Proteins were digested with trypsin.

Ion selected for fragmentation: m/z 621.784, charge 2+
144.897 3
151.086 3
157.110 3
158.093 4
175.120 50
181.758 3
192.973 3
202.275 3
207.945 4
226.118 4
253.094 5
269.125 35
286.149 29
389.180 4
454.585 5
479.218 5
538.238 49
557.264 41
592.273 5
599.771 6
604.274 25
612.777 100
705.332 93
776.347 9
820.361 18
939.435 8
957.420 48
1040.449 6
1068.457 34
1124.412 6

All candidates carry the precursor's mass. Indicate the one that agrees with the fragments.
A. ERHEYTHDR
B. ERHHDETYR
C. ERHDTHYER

Answer C: ERHDTHYER.

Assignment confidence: confident, 99%
Peak identities: 175.12 y1; 705.33 y5; 820.36 y6; 957.42 y7; 479.22 y7^2+; 557.26 y8^2+; 286.15 b2; 538.24 b4; 776.35 b6; 1068.46 b8; 157.11 y1-H2O; 158.09 y1-NH3; 269.13 b2-NH3; 612.78 precursor-H2O^2+; 253.09 int HD